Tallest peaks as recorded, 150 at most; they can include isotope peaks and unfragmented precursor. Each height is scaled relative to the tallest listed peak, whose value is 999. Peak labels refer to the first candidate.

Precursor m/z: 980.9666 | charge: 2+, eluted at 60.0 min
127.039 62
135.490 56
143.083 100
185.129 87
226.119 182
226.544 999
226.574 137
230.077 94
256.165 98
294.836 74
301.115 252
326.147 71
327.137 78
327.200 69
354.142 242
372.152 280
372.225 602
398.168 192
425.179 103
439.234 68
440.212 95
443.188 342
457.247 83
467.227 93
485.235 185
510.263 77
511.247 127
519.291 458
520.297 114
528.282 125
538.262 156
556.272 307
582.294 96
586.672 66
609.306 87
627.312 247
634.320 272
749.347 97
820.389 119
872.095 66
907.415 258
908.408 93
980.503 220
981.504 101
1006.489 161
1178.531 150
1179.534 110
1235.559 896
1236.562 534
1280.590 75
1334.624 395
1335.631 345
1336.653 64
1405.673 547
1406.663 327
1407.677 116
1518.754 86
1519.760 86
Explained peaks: 143.083 is b2, 185.129 is int AL, 226.119 is int PQ, 230.077 is int GGD, 256.165 is int ALA, 301.115 is int AGGD, 354.142 is b5-18, 372.152 is b5, 372.225 is y3, 425.179 is b6-18, 443.188 is b6, 519.291 is y4, 520.297 is y4 iso1, 528.282 is a7, 538.262 is b7-18, 556.272 is b7, 609.306 is b8-18, 627.312 is b8, 634.320 is y5, 749.347 is y6, 820.389 is y7, 907.415 is y8, 1006.489 is y9, 1178.531 is y11, 1179.534 is y11 iso1, 1235.559 is y12, 1236.562 is y12 iso1, 1334.624 is y13, 1335.631 is y13 iso1, 1405.673 is y14, 1518.754 is y15, 1519.760 is y15 iso1
Proposed peptide: AAGGDALAVGGDVSADDFPQK 99%
Modifications: none
Formula: C83H129N23O32
Precursor error: +0.6 ppm
Neutral mass: 1959.919 Da
Order not shown by the fragments: G3-D5, G11-D12, P19-K21

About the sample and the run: Origin (species): Fomitopsis pinicola. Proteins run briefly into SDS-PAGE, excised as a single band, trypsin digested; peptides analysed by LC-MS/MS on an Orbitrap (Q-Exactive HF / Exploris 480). For digestion, trypsin was used. Instrument: Orbitrap Exploris 480.